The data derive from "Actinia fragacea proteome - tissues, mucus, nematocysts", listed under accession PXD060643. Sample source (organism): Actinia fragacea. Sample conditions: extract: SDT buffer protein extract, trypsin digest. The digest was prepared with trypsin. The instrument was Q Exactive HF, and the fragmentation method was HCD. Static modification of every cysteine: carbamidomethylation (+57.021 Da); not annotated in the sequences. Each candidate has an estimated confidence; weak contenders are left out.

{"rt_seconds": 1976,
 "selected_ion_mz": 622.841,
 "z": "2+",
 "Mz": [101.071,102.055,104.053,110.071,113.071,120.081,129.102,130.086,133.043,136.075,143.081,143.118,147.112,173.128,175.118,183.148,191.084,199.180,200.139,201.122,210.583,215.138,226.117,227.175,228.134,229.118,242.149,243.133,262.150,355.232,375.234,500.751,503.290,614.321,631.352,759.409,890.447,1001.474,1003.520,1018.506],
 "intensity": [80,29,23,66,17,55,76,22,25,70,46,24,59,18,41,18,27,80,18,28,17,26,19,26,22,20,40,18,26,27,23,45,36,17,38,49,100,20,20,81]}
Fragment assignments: 175.118 = y1 +R; 262.150 = y2 +S; 375.234 = y3 +L; 503.290 = y4 +Q; 631.352 = y5 +Q; 759.409 = y6 +Q; 890.447 = y7 +M; 1018.506 = y8 +Q; 227.175 = b2 +LL; 355.232 = b3 +Q; 1001.474 = y8-NH3; 500.751 = y8-H2O++; 199.180 = a2; 173.128 = LS-CO internal; 201.122 = LS internal; 242.149 = LQ internal; 101.071 = Imm-Q; 104.053 = Imm-M
Peptide: LLQMQQQLSR (confidence 99%)
Mods: none
Elemental formula: C52H93N17O16S
Matched intensity: 52%
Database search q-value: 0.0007
Protein match: Pericentriolar material 1 protein-like isoform X1 (LOC116292407, A0A6P8HI87)
Position in protein: 864-873
Measured neutral mass: 1243.667 Da
Stretches of unproven order: none